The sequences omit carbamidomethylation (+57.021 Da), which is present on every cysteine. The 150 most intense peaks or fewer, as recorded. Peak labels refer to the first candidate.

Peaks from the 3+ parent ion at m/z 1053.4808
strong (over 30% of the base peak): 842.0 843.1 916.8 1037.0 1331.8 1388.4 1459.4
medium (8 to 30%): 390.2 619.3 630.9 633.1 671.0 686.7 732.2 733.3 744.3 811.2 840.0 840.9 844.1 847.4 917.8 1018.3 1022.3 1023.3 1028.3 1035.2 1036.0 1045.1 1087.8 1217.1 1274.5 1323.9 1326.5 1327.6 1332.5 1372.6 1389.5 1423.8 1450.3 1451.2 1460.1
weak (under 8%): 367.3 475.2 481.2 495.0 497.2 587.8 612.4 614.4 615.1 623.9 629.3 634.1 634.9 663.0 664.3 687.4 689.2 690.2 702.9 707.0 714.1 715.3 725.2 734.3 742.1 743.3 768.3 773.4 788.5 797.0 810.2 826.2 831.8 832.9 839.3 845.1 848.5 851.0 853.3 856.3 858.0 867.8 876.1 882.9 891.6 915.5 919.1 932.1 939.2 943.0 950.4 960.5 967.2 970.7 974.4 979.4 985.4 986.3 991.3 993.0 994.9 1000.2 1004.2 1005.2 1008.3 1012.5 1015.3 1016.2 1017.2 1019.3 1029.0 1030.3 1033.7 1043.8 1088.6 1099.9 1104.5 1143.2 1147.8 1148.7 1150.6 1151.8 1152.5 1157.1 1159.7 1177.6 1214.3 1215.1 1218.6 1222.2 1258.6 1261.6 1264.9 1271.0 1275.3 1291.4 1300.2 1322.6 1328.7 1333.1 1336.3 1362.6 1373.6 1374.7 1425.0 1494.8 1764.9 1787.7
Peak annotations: 390.2: y4+, 619.3: y7+ +GGD, 732.2: y8+ +L, 847.4: y9+ +D, 960.5: y10+ +L, 1104.5: y12+ +GS, 1218.6: y13+ +N, 1372.6: y15+ +PG, 686.7: y15++, 916.8: y19++, 1087.8: y23++, 1274.5: y26++ +DEE, 1331.8: y27++ +D, 1388.4: y28++ +L, 1459.4: y30++ +AA, 497.2: b5+, 612.4: b6+ +D, 856.3: b8+ +DE, 985.4: b9+ +E, 1326.5: b13+, 1028.3: b20++, 1450.3: y30-H2O++, 1423.8: y29++ or b14+, 733.3: y8+ isotope, 848.5: y9+ isotope, 1373.6: y15+ isotope
Potential peptides: {"LQAALDDEEAGGRPAM(+31.99)EPGNGSLDLGGDSAGR": "more likely than not, 80%"}
Precursor neutral mass: 3157.421 Da

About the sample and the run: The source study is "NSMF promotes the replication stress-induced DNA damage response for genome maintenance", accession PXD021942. Taxonomy: Homo sapiens. Sample details: strain: HEK293T; material: cell lysate; extract: FLAG-M2 immunoprecipitation, in-gel digest. The digesting enzyme was trypsin. Precursors were fragmented using CID; instrument: Orbitrap Fusion Lumos. Expect fragment mass errors of up to 0.5 m/z.